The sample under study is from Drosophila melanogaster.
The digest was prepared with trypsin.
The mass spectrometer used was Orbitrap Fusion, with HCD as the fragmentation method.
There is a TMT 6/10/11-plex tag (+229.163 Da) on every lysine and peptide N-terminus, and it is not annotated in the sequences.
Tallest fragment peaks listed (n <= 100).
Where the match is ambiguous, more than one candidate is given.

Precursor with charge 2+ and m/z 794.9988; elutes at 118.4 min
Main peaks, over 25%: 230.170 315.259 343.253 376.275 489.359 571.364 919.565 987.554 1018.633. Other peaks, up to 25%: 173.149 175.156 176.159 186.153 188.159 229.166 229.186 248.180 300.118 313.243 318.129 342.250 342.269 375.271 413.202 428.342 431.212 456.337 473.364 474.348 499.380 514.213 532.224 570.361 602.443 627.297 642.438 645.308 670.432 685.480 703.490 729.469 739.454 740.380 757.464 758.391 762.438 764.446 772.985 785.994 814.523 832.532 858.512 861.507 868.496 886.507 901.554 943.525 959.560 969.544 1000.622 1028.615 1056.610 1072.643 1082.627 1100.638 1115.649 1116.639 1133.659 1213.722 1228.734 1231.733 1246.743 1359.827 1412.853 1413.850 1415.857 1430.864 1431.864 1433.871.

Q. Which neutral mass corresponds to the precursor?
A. By the relation M = (m/z − 1.00728) × 2, M is 1587.983 Da.

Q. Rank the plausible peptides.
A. LLDVSETLLK 99%

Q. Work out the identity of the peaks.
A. 376.28 (y1), 489.36 (y2), 602.44 (y3), 703.49 (y4), 832.53 (y5), 919.57 (y6), 1018.63 (y7), 1133.66 (y8), 1246.74 (y9), 343.25 (b1), 456.34 (b2), 571.36 (b3), 670.43 (b4), 757.46 (b5), 886.51 (b6), 987.55 (b7), 1100.64 (b8), 1213.72 (b9), 685.48 (y4-18), 814.52 (y5-18), 901.55 (y6-18), 1000.62 (y7-18), 1115.65 (y8-18), 1116.64 (y8-17), 1228.73 (y9-18), 739.45 (b5-18), 868.50 (b6-18), 969.54 (b7-18), 1082.63 (b8-18), 315.26 (a1), 428.34 (a2), 642.44 (a4), 729.47 (a5), 858.51 (a6), 959.56 (a7), 1072.64 (a8), 785.99 (prec-18^2), 300.12 (internal SET-18), 318.13 (internal SET), 431.21 (internal SETL), 230.17 (intact tag)